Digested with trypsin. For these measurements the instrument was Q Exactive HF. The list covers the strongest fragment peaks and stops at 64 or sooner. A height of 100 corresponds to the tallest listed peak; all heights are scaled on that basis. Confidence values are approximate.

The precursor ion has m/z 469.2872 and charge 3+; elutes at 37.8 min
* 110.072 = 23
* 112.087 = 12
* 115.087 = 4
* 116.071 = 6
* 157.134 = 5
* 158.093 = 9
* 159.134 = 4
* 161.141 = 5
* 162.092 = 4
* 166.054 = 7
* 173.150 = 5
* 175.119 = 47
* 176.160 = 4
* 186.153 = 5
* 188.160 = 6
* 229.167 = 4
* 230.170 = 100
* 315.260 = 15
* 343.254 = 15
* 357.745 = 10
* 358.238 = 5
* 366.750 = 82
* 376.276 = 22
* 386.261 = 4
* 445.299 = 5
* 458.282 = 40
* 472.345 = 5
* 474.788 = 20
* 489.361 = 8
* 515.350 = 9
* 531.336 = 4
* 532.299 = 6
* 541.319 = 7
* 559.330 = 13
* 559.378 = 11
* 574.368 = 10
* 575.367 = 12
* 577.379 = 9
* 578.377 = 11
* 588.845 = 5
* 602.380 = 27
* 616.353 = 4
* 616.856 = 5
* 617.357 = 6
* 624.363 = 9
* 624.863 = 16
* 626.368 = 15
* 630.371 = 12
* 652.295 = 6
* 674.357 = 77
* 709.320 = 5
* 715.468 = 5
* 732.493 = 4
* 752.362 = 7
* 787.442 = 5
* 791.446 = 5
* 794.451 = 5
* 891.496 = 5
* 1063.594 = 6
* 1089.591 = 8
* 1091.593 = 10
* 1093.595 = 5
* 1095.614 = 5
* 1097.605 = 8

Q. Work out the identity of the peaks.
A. y1 at 175.119, y6(2+) at 474.788, y7(2+) at 531.336, b2 at 458.282, b3 at 559.330, b5 at 787.442, y1-NH3 at 158.093, y2-NH3 at 515.350, y3-NH3 at 602.380, b3-H2O at 541.319, R-NH3 immonium at 112.087, cleaved tag at 230.170

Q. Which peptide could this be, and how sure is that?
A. [+229.1629]-DITVESK[+229.1629]R (0.98)

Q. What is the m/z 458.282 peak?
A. The peak at m/z 458.282 is b2: the first 2 residues (DI), charge 1+.

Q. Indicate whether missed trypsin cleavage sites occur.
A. The chain stayed uncut after K7, which makes 1.